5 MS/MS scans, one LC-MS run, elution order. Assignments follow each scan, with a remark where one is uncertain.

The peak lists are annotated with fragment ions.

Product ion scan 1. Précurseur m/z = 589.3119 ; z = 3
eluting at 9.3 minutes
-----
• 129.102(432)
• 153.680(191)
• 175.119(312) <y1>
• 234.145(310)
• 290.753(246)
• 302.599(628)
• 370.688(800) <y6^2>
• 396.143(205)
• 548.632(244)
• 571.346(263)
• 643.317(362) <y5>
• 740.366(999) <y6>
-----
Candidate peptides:
- NKIQDKEGIPPDQQR | low
Observed mass: 1764.914 Da

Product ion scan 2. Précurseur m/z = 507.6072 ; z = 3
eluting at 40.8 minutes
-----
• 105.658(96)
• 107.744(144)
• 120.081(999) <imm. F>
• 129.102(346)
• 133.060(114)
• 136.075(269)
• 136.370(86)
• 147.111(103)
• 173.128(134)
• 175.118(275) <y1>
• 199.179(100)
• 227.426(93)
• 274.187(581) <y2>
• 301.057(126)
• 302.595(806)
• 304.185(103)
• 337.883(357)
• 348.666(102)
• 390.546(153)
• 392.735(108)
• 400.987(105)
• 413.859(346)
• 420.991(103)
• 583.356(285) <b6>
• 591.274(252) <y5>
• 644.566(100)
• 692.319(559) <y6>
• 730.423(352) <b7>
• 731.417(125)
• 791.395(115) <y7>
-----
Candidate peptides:
- KGVAINFVTSDDVR | fairly high
Mods: none; Calculated monoisotopic mass: 1519.7995 Da; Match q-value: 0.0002; Observed mass: 1519.800 Da

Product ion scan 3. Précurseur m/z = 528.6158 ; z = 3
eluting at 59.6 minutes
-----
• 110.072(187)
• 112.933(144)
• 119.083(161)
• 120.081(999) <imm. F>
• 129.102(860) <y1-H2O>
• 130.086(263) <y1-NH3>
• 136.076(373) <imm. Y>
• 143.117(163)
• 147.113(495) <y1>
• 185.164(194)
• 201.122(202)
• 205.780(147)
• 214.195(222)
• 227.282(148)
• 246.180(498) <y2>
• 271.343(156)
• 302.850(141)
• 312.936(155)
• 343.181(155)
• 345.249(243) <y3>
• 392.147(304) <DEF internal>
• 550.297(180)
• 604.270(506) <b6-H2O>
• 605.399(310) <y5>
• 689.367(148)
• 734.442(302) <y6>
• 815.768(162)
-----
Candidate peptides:
- EGSKYGIDEFLVVK | fairly high
Mods: none; Calculated monoisotopic mass: 1582.8243 Da; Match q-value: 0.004; Observed mass: 1582.826 Da

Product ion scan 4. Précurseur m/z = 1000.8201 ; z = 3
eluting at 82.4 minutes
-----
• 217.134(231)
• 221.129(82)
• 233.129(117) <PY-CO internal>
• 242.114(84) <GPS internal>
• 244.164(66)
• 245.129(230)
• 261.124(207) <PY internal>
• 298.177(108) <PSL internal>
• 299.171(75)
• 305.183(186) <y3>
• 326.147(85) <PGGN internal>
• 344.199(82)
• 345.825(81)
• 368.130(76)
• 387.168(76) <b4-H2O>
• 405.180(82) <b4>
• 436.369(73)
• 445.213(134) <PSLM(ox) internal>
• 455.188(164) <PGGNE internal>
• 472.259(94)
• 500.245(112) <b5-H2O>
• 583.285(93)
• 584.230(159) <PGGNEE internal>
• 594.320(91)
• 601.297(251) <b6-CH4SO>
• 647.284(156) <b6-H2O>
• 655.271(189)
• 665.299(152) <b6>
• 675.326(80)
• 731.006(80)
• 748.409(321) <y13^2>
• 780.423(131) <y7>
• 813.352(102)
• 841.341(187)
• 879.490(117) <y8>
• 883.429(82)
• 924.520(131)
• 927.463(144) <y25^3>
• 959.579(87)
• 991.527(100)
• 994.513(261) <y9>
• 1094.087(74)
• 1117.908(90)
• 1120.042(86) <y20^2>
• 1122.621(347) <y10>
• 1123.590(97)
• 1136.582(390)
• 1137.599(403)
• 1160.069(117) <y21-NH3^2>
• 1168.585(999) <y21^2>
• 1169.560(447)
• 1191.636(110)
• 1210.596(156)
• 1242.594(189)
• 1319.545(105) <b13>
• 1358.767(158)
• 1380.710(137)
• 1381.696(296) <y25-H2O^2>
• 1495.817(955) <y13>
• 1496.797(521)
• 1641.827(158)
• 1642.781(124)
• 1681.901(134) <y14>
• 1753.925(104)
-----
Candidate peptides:
- YGPSLM(ox)PGGNEEAWPYIKDVFQSISAK | fairly high
Mods: oxidation on M6; Calculated monoisotopic mass: 2999.4375 Da; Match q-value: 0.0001; Observed mass: 2999.438 Da

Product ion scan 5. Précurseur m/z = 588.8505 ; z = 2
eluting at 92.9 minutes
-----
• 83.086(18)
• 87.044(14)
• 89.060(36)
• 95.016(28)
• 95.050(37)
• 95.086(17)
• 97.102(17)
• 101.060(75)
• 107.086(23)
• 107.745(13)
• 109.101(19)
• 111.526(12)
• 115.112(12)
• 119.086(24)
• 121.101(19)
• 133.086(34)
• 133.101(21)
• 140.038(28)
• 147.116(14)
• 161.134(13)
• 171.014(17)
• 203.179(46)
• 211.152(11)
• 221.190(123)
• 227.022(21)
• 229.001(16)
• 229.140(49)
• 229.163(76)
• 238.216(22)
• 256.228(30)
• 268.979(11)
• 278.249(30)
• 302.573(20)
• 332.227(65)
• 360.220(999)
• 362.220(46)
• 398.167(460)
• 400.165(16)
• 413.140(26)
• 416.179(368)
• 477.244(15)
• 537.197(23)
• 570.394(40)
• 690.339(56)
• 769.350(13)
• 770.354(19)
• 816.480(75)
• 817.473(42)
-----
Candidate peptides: not identified
Observed mass: 1175.686 Da

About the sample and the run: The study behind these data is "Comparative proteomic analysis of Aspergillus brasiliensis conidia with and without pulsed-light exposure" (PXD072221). Source species: Aspergillus brasiliensis CBS 101740. Recorded for this sample: strain: CBS 101740; material: conidia; treatment: untreated control; dose: 0 J/cm2. Peptides were produced with trypsin as the protease. MS/MS acquired on Q Exactive HF.